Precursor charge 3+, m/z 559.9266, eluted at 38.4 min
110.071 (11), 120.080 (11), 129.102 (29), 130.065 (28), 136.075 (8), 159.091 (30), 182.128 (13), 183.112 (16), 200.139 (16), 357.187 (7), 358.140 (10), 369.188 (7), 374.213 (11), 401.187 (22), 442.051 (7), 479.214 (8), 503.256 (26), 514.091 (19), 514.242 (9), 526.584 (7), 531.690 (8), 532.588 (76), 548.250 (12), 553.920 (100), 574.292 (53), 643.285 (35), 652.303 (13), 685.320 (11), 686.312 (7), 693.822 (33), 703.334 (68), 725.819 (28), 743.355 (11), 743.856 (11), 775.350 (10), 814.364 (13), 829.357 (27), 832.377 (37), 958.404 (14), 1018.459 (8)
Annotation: 159.091 (imm(W)); 200.139 (a(2)); 357.187 (y(3)-NH3); 358.140 (b(3)-NH3); 374.213 (y(3)); 479.214 (b(7)-H2O++); 503.256 (y(4)); 514.242 (b(4)-NH3); 553.920 (parent-H2O+++); 574.292 (y(5)); 643.285 (b(5)-NH3); 652.303 (y(10)++); 685.320 (y(6)-H2O); 686.312 (y(6)-NH3); 693.822 (y(11)-CH4SO++); 703.334 (y(6)); 725.819 (y(11)++); 743.355 (y(12)-CH4SO++); 743.856 (y(12)-CH4SO++ iso1); 775.350 (y(12)++); 814.364 (y(7)-H2O); 829.357 (b(6)-NH3); 832.377 (y(7)); 958.404 (b(7)-NH3); 1018.459 (y(8))
Hits:
1) QVM[Oxidation]REWEEAERQA (confident, 99%)
Modified residues: oxidation on M3 | Calculated mass: 1676.7577 Da | Share of listed intensity explained: 69% | Cleavages seen: 9 of 12 | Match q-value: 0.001 | Source protein: Amyloid-beta precursor protein (APP, P05067) | Residues: 408-420 | Precursor neutral mass: 1676.758 Da | Order not shown by the fragments: R4-E5, R11-A13

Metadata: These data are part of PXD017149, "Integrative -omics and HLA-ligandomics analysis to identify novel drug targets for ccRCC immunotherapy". The biological source of the sample is Homo sapiens. Sample conditions: material: tumor tissue; clinical group: clear cell renal cell carcinoma; extract: HLA class II peptides (Tü39 and L243 immunoprecipitation). Which protease was used? None; the peptides were measured undigested. Acquired on LTQ Orbitrap with HCD.